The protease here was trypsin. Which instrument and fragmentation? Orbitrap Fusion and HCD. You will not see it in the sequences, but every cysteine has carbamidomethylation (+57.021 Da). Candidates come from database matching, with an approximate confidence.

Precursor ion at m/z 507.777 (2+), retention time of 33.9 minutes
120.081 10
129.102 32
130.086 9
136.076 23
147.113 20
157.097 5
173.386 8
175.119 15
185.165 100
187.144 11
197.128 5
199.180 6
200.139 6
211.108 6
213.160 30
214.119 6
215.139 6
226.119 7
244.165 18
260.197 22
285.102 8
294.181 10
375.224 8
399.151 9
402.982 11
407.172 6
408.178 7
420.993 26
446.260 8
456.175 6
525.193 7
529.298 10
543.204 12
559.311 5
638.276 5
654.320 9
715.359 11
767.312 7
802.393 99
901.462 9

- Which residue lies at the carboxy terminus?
  Lysine, K.

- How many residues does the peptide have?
  Its length is 10 residues.

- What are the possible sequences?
  IVSGPDADIK, firm

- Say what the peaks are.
    185.17 a2
  802.39 y8
  129.10 y1-H2O
  213.16 b2
  260.20 y2
  147.11 y1
  715.36 y7
  399.15 int. PDAD
  130.09 y1-NH3
  901.46 y9
  375.22 y3
  446.26 y4

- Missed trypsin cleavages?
  None present.

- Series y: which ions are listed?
  y1, y2, y3, y4, y7, y8 and y9.